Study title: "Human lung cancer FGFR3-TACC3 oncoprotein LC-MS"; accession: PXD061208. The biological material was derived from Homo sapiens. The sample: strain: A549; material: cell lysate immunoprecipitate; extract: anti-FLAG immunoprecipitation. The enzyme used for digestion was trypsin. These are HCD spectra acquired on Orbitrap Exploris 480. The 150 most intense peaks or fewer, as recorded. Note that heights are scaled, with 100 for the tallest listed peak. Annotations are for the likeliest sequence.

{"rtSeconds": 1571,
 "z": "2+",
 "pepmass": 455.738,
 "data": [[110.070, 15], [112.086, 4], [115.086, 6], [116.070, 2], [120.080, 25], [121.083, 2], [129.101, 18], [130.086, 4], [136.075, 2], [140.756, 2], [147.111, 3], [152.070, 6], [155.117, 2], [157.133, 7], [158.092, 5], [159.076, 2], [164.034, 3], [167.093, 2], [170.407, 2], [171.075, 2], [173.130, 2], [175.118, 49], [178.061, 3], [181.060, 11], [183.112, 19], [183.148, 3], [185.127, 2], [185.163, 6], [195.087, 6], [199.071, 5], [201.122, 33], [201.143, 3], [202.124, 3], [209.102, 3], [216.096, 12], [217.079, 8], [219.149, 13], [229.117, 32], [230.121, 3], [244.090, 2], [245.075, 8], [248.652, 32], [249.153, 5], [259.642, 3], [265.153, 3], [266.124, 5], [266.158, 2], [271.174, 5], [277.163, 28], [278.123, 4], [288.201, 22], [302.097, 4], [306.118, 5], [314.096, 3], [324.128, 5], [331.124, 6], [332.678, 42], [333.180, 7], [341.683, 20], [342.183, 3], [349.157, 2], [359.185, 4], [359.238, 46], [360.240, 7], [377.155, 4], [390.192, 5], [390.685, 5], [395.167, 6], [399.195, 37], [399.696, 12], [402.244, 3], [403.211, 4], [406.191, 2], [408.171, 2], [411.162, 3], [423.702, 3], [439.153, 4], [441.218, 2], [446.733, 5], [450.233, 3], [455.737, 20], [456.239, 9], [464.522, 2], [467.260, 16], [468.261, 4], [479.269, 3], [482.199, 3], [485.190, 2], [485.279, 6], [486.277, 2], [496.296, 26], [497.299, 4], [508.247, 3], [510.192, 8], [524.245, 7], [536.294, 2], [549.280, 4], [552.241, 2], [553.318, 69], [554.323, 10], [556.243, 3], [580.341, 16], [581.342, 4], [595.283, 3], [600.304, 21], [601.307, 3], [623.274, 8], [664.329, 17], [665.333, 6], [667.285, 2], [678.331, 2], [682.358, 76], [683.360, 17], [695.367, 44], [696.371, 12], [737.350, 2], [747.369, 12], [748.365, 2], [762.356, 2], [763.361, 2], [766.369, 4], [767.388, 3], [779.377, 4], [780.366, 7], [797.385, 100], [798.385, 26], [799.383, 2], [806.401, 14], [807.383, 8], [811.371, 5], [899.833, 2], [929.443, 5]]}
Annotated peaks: 175.12 [y1], 288.20 [y2], 359.24 [y3], 496.30 [y4], 248.65 [y4 2+], 553.32 [y5], 277.16 [y5 2+], 682.36 [y6], 341.68 [y6 2+], 797.39 [y7], 399.20 [y7 2+], 229.12 [b2], 552.24 [b5], 623.27 [b6], 158.09 [y1-NH3], 271.17 [y2-NH3], 479.27 [y4-NH3], 536.29 [y5-NH3], 332.68 [y6-H2O 2+], 779.38 [y7-H2O], 780.37 [y7-NH3], 390.19 [y7-H2O 2+], 390.69 [y7-NH3 2+], 201.12 [a2], 524.25 [a5], 595.28 [a6], 446.73 [prec-H2O 2+], 455.74 [prec 2+], 157.13 [internal-AI-CO], 167.09 [internal-GH-CO], 185.13 [internal-AI], 195.09 [internal-GH], 209.10 [internal-HA], 217.08 [internal-DE-CO], 245.08 [internal-DE], 266.12 [internal-GHA], 302.10 [internal-DEG], 306.12 [internal-EGH-H2O], 324.13 [internal-EGH], 395.17 [internal-EGHA], 439.15 [internal-DEGH], 110.07 [immonium H], 112.09 [immonium R-NH3], 202.12 [a2 isotope], 230.12 [b2 isotope], 249.15 [y4 2+ isotope], 333.18 [y6-H2O 2+ isotope], 342.18 [y6 2+ isotope], 360.24 [y3 isotope], 399.70 [y7 2+ isotope], 456.24 [prec 2+ isotope], 497.30 [y4 isotope], 554.32 [y5 isotope], 683.36 [y6 isotope], 798.39 [y7 isotope], 799.38 [y7 2nd isotope]
Peptide: LDEGHAIR [almost certain]
Mods: none; Molecular formula: C38H63N13O13; Calculated monoisotopic mass: 909.4668 Da; Matched intensity: 66%; Cleavages seen: 7 of 7; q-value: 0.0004; Protein match: Helicase-like transcription factor (HLTF, Q14527); Observed mass: 909.461 Da; Peptide ends: one end was not made by the enzyme; Stretches of unproven order: none